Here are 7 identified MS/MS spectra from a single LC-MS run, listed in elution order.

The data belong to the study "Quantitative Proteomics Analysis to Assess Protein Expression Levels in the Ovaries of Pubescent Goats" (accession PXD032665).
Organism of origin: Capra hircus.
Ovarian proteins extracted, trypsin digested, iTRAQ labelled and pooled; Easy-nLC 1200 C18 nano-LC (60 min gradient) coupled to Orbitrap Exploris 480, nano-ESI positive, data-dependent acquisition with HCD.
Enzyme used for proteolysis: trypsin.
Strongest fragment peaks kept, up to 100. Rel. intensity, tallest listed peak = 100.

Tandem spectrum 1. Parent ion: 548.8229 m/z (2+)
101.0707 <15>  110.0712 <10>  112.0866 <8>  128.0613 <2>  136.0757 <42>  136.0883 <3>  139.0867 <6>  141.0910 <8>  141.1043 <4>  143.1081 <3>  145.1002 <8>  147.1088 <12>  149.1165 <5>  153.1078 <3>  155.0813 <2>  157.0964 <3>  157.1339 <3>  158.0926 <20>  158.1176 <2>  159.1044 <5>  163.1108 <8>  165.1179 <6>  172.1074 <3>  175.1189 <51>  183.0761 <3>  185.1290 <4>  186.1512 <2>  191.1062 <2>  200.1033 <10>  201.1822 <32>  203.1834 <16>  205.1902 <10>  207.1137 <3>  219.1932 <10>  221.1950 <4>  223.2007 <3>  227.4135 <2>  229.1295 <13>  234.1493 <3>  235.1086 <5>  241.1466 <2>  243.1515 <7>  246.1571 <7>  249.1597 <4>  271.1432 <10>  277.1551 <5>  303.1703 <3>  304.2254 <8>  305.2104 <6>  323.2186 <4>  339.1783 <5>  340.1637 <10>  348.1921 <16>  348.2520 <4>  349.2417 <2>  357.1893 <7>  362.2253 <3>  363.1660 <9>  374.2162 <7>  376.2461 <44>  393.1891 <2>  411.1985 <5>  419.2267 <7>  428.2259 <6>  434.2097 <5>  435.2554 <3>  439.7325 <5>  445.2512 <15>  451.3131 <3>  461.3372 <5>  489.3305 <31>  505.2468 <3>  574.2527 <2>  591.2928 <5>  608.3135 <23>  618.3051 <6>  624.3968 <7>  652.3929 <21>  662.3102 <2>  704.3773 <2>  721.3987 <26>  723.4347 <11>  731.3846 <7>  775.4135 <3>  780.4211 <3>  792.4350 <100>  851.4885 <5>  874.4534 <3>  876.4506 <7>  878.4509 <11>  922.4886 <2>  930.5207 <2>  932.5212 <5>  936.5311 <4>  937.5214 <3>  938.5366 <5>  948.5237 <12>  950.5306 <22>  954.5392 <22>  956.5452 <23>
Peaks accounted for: 175.1189 = y1 +R, 246.1571 = y2 +A, 374.2162 = y3 +Q, 445.2512 = y4 +A, 608.3135 = y5 +Y, 721.3987 = y6 +L, 376.2461 = b1 +(itraq8)-A, 489.3305 = b2 +L, 652.3929 = b3 +Y, 723.4347 = b4 +A, 851.4885 = b5 +Q, 158.0926 = y1-NH3, 229.1295 = y2-NH3, 357.1893 = y3-NH3, 428.2259 = y4-NH3, 591.2928 = y5-NH3, 704.3773 = y6-NH3, 348.2520 = a1, 461.3372 = a2, 624.3968 = a3, 348.1921 = LYA internal, 363.1660 = YAQ internal, 101.0707 = immonium Q, 112.0866 = immonium R-NH3, 136.0757 = immonium Y, 305.2104 = tag ion
Best hit: (itraq8)-ALYAQAR
Probability: 99%
Other candidates: -
Elemental formula: C42[13C]7H81N14[15N]O13 | Monoisotopic mass: 1095.6343 Da | Precursor mass error: -2.8 ppm | Matched intensity: 42%

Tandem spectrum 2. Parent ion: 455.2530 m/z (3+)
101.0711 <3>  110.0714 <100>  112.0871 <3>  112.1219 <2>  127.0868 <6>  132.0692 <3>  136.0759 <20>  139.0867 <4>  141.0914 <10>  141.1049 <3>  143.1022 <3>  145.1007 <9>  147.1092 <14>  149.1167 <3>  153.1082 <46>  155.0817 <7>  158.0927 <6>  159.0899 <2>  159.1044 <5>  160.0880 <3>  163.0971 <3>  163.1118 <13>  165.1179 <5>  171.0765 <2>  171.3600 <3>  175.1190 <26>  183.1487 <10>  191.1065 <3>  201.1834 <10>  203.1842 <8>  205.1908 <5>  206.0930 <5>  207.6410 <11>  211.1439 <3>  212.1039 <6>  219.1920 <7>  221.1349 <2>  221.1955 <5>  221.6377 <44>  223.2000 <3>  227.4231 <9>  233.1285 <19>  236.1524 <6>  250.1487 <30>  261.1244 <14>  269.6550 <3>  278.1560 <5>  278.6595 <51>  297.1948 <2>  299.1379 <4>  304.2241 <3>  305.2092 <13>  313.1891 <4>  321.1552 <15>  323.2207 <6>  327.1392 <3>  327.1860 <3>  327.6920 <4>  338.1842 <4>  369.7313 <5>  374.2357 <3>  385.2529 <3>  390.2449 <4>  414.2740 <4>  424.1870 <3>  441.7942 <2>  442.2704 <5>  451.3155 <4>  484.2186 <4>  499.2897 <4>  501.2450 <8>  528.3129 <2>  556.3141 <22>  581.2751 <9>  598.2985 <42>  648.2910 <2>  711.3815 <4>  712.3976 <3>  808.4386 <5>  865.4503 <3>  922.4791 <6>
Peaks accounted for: 175.1190 = y1 +R, 338.1842 = y2 +Y, 501.2450 = y3 +Y, 598.2985 = y4 +P, 711.3815 = y5 +L, 808.4386 = y6 +P, 865.4503 = y7 +G, 922.4791 = y8 +G, 442.2704 = b1 +(itraq8)-H, 221.6377 = b1^2+, 499.2897 = b2 +G, 250.1487 = b2^2+, 556.3141 = b3 +G, 278.6595 = b3^2+, 327.1860 = b4^2+ +P, 158.0927 = y1-NH3, 321.1552 = y2-NH3, 484.2186 = y3-NH3, 581.2751 = y4-NH3, 269.6550 = b3-H2O^2+, 414.2740 = a1, 528.3129 = a3, 127.0868 = GP-CO internal, 155.0817 = GP internal, 183.1487 = PL-CO internal, 211.1439 = PL internal, 212.1039 = GGP internal, 233.1285 = PY-CO internal, 261.1244 = PY internal, 424.1870 = PYY internal, 110.0714 = immonium H, 112.0871 = immonium R-NH3, 136.0759 = immonium Y
Best hit: (itraq8)-HGGPLPYYR
Probability: 99%
Other candidates: -
Elemental formula: C57[13C]7H94N17[15N]O15 | Monoisotopic mass: 1362.7351 Da | Precursor mass error: +1.5 ppm | Matched intensity: 64%

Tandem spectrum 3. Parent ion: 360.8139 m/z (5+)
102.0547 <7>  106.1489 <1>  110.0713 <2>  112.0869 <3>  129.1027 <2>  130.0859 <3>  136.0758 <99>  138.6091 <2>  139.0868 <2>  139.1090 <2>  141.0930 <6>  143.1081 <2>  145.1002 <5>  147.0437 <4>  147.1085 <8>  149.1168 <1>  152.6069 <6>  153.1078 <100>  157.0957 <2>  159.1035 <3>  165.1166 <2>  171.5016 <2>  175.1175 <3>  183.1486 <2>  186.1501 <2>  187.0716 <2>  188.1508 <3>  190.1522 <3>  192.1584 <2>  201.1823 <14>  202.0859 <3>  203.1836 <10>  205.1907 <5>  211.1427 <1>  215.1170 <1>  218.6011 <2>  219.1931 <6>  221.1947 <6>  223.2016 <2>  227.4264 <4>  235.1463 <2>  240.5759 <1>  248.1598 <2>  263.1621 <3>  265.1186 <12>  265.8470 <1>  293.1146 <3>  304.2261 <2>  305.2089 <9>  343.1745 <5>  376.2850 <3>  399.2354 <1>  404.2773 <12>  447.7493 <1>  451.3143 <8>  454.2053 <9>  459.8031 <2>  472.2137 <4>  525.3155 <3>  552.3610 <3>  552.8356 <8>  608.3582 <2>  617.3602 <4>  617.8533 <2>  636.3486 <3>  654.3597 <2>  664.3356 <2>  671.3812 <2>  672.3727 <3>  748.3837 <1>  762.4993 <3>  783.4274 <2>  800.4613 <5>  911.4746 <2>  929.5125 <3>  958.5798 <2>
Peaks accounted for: 451.3143 = y1 +K(itraq8), 552.3610 = y2 +T, 762.4993 = y4 +PL, 459.8031 = y5^2+ +R, 552.8356 = y7^2+ +GE, 617.3602 = y8^2+ +E, 404.2773 = b1 +(itraq8)-V, 608.3582 = y8-H2O^2+, 376.2850 = a1, 472.2137 = EGER internal, 102.0547 = immonium E, 112.0869 = immonium R-NH3, 136.0758 = immonium Y, 305.2089 = tag ion
Best hit: (itraq8)-VYEGERPLTK(itraq8)
Probability: 99%
Other candidates: -
Elemental formula: C67[13C]14H134N20[15N]2O23 | Monoisotopic mass: 1799.0403 Da | Precursor mass error: -4.0 ppm | Matched intensity: 36%

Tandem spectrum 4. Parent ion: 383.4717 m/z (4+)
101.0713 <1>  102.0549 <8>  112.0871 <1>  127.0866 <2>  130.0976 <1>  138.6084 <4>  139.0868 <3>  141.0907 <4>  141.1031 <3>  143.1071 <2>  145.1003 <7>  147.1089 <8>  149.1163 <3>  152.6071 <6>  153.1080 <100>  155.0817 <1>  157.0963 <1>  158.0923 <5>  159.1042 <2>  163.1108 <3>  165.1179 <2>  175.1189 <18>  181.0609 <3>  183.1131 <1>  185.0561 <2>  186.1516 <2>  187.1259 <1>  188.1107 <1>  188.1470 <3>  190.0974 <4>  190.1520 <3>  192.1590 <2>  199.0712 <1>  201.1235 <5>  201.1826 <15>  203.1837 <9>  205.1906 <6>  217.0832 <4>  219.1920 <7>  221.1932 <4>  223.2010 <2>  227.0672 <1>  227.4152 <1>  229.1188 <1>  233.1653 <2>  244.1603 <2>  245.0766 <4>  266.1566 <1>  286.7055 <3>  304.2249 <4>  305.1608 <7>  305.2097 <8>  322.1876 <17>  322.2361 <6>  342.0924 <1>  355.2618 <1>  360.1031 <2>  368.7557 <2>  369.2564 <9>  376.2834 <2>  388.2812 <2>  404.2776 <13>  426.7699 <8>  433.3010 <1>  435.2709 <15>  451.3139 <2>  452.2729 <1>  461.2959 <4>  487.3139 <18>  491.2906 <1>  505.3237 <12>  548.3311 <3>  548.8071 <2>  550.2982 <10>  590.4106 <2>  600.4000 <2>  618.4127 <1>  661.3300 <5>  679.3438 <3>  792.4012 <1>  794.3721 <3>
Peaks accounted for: 175.1189 = y1 +R, 322.1876 = y2 +F, 435.2709 = y3 +L, 550.2982 = y4 +D, 679.3438 = y5 +E, 794.3721 = y6 +D, 369.2564 = b1^2+ +(itraq8)-K(itraq8), 426.7699 = b2^2+ +D, 491.2906 = b3^2+ +E, 548.8071 = b4^2+ +D, 158.0923 = y1-NH3, 305.1608 = y2-NH3, 661.3300 = y5-H2O, 342.0924 = DED-H2O internal, 360.1031 = DED internal, 102.0549 = immonium E, 112.0871 = immonium R-NH3, 305.2097 = tag ion
Best hit: (itraq8)-K(itraq8)DEDLFR
Probability: 99%
Other candidates: -
Elemental formula: C54[13C]14H111N17[15N]2O20 | Monoisotopic mass: 1529.8663 Da | Precursor mass error: -5.6 ppm | Matched intensity: 28%

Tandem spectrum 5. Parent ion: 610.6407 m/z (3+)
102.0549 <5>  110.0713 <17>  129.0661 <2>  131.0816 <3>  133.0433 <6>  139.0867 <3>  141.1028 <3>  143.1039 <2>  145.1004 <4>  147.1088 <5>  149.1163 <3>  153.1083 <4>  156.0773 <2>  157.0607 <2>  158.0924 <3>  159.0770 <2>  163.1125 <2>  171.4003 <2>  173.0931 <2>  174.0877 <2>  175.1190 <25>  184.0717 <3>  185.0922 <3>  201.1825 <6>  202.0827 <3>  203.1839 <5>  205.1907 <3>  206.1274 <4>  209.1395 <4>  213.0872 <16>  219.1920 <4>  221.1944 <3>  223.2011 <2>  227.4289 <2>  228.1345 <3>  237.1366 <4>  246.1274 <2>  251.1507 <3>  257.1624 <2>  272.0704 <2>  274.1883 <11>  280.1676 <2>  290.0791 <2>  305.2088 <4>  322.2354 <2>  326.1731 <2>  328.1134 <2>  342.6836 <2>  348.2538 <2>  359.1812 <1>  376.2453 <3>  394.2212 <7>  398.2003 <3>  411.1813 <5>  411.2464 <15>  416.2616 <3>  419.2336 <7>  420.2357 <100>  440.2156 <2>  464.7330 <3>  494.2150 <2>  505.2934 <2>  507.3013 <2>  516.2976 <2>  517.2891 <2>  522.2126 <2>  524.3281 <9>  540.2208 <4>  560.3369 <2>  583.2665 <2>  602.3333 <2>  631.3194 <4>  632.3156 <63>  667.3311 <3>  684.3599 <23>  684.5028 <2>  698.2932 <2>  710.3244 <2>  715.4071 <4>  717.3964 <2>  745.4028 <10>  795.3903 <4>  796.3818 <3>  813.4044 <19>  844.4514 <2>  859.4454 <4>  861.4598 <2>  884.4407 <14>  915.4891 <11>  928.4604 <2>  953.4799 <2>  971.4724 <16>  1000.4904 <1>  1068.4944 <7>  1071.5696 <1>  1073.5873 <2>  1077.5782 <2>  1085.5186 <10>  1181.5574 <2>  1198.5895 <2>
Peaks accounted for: 175.1190 = y1 +R, 274.1883 = y2 +V, 411.2464 = y3 +H, 206.1274 = y3^2+, 524.3281 = y4 +L, 684.3599 = y5 +C(cam), 342.6836 = y5^2+, 813.4044 = y6 +E, 884.4407 = y7 +A, 971.4724 = y8 +S, 1085.5186 = y9 +N, 1198.5895 = y10 +L, 420.2357 = b1 +(itraq8)-D, 517.2891 = b2 +P, 632.3156 = b3 +D, 745.4028 = b4 +L, 859.4454 = b5 +N, 158.0924 = y1-NH3, 257.1624 = y2-NH3, 394.2212 = y3-NH3, 507.3013 = y4-NH3, 667.3311 = y5-NH3, 795.3903 = y6-H2O, 796.3818 = y6-NH3, 398.2003 = y6-H2O^2+, 1068.4944 = y9-NH3, 928.4604 = b6-H2O, 1000.4904 = b7-NH3, 131.0816 = SA-CO internal, 159.0770 = SA internal, 174.0877 = NS-CO internal, 184.0717 = NS-H2O internal, 185.0922 = PD-CO internal, 202.0827 = NS internal, 209.1395 = HV-CO internal, 213.0872 = PD internal, 228.1345 = LN internal, 237.1366 = HV internal, 251.1507 = LH internal, 272.0704 = EC(cam)-H2O internal, 290.0791 = EC(cam) internal, 326.1731 = PDL internal, 411.1813 = C(cam)LH internal, 440.2156 = PDLN internal, 540.2208 = EC(cam)LH internal, 102.0549 = immonium E, 110.0713 = immonium H, 133.0433 = immonium C(cam)
Best hit: (itraq8)-DPDLNSAEC(cam)LHVR
Probability: 99%
Other candidates: -
Elemental formula: C69[13C]7H124N23[15N]O26S | Monoisotopic mass: 1828.9045 Da | Precursor mass error: -2.3 ppm | Matched intensity: 76%

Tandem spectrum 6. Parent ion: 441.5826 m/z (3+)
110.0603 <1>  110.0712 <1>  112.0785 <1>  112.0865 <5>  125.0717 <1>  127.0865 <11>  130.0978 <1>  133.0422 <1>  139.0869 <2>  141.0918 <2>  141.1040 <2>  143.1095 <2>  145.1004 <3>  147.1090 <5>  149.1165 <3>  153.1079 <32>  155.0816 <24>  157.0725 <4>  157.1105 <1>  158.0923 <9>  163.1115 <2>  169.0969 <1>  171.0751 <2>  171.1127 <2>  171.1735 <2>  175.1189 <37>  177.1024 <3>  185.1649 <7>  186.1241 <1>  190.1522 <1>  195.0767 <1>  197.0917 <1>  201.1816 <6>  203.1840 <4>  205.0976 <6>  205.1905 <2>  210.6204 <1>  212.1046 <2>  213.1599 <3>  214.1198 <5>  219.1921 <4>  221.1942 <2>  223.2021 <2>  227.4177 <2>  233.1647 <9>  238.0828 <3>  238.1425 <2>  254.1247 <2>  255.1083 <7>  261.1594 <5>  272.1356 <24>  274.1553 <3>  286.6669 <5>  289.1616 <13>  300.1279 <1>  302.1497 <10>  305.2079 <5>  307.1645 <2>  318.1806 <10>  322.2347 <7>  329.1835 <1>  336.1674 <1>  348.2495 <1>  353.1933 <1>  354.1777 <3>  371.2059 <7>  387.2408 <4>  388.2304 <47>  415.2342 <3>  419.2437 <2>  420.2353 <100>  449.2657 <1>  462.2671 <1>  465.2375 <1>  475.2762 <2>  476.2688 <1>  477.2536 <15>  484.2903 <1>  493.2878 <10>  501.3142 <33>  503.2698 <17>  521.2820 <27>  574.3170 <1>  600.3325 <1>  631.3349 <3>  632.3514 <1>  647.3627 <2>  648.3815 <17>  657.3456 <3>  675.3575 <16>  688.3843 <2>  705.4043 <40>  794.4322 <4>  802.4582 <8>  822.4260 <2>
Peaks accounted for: 175.1189 = y1 +R, 289.1616 = y2 +N, 388.2304 = y3 +V, 501.3142 = y4 +I, 648.3815 = y5 +F, 705.4043 = y6 +G, 802.4582 = y7 +P, 420.2353 = b1 +(itraq8)-D, 521.2820 = b2 +T, 675.3575 = b4 +PG, 822.4260 = b5 +F, 158.0923 = y1-NH3, 272.1356 = y2-NH3, 371.2059 = y3-NH3, 484.2903 = y4-NH3, 600.3325 = b3-H2O, 657.3456 = b4-H2O, 493.2878 = a2, 647.3627 = a4, 794.4322 = a5, 127.0865 = PG-CO internal, 155.0816 = PG internal, 177.1024 = GF-CO internal, 185.1649 = IV-CO internal, 186.1241 = VN-CO internal, 205.0976 = GF internal, 213.1599 = IV internal, 214.1198 = VN internal, 233.1647 = FI-CO internal, 261.1594 = FI internal, 302.1497 = PGF internal, 318.1806 = GFI internal, 415.2342 = PGFI internal, 112.0865 = immonium R-NH3
Best hit: (itraq8)-DTPGFIVNR
Probability: 99%
Other candidates: -
Elemental formula: C52[13C]7H95N16[15N]O17 | Monoisotopic mass: 1321.7297 Da | Precursor mass error: -2.8 ppm | Matched intensity: 71%

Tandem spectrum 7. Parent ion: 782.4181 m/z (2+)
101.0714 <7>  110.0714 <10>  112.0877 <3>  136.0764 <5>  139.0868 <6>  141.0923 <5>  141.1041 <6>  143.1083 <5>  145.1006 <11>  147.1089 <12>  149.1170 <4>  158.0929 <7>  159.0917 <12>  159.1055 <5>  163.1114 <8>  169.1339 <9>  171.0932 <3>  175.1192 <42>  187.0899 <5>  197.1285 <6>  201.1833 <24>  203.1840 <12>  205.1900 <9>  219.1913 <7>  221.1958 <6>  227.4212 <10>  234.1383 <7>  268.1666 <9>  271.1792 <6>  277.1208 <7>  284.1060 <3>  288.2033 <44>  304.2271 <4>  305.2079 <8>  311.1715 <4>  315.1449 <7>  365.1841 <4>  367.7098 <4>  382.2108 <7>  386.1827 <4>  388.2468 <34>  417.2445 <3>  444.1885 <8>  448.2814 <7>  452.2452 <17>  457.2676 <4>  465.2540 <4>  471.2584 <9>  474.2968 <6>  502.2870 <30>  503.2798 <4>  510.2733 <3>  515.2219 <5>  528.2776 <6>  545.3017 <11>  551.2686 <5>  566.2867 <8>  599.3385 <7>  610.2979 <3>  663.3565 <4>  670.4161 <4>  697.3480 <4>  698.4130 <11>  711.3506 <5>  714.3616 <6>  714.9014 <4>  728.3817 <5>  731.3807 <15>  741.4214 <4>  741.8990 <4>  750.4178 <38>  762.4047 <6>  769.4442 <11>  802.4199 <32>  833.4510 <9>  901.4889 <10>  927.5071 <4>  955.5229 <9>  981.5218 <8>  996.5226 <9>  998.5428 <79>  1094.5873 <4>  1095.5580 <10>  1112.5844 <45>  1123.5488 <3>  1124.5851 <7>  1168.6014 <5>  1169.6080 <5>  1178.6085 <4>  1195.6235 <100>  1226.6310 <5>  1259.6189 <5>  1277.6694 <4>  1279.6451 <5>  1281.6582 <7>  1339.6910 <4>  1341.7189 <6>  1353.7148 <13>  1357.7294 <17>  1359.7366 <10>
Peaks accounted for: 175.1192 = y1 +R, 288.2033 = y2 +I, 417.2445 = y3 +E, 545.3017 = y4 +Q, 731.3807 = y5 +W, 802.4199 = y6 +A, 901.4889 = y7 +V, 998.5428 = y8 +P, 1112.5844 = y9 +N, 452.2452 = b1 +(itraq8)-M(ox), 566.2867 = b2 +N, 762.4047 = b4 +PV, 833.4510 = b5 +A, 158.0929 = y1-NH3, 271.1792 = y2-NH3, 528.2776 = y4-NH3, 714.3616 = y5-NH3, 981.5218 = y8-NH3, 1094.5873 = y9-H2O, 1095.5580 = y9-NH3, 698.4130 = b4-CH4SO, 1259.6189 = b8-NH3, 750.4178 = precursor-CH4SO^2+, 268.1666 = PVA internal, 311.1715 = NPV internal, 382.2108 = NPVA internal, 386.1827 = AWQ internal, 444.1885 = WQE internal, 515.2219 = AWQE internal, 711.3506 = PVAWQE internal, 101.0714 = immonium Q, 112.0877 = immonium R-NH3, 159.0917 = immonium W
Best hit: (itraq8)-M(ox)NPVAWQEIR
Probability: 99%
Other candidates: -
Elemental formula: C62[13C]7H110N19[15N]O19S | Monoisotopic mass: 1562.8182 Da | Precursor mass error: +2.2 ppm | Matched intensity: 45%